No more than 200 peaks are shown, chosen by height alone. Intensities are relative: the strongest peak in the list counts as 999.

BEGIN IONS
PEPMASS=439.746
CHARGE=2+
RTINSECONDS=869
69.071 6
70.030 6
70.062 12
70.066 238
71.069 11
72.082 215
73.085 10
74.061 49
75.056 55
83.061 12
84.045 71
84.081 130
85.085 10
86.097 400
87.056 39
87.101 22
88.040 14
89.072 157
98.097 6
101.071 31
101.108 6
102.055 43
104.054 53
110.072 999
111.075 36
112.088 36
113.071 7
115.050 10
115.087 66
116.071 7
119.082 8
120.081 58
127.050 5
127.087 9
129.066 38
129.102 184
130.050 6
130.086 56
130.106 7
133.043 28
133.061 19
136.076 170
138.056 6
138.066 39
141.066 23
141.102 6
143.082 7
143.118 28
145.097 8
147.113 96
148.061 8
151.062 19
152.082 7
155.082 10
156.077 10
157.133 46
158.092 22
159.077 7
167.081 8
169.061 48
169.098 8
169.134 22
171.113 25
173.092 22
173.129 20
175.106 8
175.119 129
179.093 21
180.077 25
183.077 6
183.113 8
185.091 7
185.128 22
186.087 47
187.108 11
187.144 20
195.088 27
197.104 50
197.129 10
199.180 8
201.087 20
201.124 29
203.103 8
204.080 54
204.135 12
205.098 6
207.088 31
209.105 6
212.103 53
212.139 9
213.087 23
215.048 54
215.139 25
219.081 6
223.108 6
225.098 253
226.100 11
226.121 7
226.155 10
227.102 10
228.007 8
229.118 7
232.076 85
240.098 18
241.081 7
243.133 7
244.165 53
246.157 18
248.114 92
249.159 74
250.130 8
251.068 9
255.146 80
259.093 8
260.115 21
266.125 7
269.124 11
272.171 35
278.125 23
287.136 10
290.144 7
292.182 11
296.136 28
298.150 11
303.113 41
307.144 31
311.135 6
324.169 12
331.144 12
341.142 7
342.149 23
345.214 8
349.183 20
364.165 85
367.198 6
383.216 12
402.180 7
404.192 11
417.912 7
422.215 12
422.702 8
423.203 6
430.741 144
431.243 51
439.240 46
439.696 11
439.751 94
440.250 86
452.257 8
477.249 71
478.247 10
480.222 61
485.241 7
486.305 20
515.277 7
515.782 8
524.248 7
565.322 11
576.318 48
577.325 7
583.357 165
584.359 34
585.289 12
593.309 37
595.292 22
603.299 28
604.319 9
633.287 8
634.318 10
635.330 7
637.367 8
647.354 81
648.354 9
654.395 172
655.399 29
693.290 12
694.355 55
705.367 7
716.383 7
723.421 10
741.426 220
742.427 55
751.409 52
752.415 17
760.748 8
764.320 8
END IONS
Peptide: HSAPTLPR
Conf.: 0.99
Modifications: none
Monoisotopic mass: 877.4770 Da
Cleavages seen: 6 of 7
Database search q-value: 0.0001
Organism: Myxococcus xanthus
Neutral mass: 877.477 Da
Order not fixed by the main ion series: T5-L6
Peaks accounted for:
70.066,imm P
71.069,imm P+i
74.061,imm T
86.097,imm L/I
87.101,imm L/I+i
110.072,imm H
111.075,imm H+i
112.088,imm R-NH3
141.066,int(SA-H2O)
141.102,int(AP-CO)
158.092,y1-NH3
159.077,int(SA)
169.098,int(AP)
175.119,y1
187.144,int(TL-CO)
197.104,a2
197.129,int(TL-H2O)
207.088,b2-H2O
215.139,int(TL)
225.098,b2
226.100,b2+i
255.146,y2-NH3
272.171,y2
278.125,b3-H2O
292.182,y5²⁺
296.136,b3
430.741,prec-H2O²⁺
431.243,prec-H2O²⁺+i
486.305,y4
583.357,y5
584.359,y5+i
637.367,y6-NH3
654.395,y6
655.399,y6+i
723.421,y7-H2O
741.426,y7
742.427,y7+i
Likely also present: AC(+57.02)AVIGC(+57.02)K, charge 2, m/z 439.71; its peaks: y1 147.113, b2 232.076, b3 303.113, y2 307.144, y3 364.165, b4 402.180, y4 477.249, y5 576.318, y6 647.354

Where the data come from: Sample from Myxococcus xanthus DK 1622. Sample details: strain: DK1622 derivative. Cleavage enzyme: trypsin. The mass spectrometer was Q Exactive.